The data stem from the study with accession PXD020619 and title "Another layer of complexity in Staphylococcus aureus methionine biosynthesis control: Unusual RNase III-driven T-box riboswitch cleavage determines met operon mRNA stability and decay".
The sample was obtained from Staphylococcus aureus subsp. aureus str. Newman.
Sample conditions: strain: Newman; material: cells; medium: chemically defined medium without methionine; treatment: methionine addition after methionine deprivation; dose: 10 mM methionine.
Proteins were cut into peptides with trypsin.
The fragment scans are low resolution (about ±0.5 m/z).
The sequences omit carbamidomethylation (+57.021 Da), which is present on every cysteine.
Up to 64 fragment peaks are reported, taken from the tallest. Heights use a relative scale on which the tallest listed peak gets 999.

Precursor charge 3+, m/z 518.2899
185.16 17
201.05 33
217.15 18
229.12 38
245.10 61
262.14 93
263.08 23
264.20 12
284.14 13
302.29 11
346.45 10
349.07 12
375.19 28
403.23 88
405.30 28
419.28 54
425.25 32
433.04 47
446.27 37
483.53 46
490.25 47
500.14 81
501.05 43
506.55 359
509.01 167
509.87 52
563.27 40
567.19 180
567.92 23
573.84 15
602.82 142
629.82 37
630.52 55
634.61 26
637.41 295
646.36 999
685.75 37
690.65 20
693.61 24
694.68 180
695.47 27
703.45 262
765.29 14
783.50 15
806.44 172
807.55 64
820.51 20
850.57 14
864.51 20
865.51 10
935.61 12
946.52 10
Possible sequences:
#1 FNSAIEASK(+8)VELTK(+8) (secure)
Formula: C56[13C]12H113N13[15N]4O23
Bond coverage: 5 of 13
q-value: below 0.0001
Protein: Phosphoenolpyruvate-protein phosphotransferase (ptsI, P51183)
Residues: 45-58
Taxon: Staphylococcus aureus
Residues the ladder does not order: I5-E6, A7-K14
Interpreted peaks: [(245.10, "b2-NH3"), (262.14, "b2"), (403.23, "b4-NH3"), (446.27, "y8 2+"), (567.19, "y10 2+"), (602.82, "y11 2+"), (637.41, "y12-H2O 2+"), (646.36, "y12 2+"), (694.68, "y13-H2O 2+"), (703.45, "y13 2+")]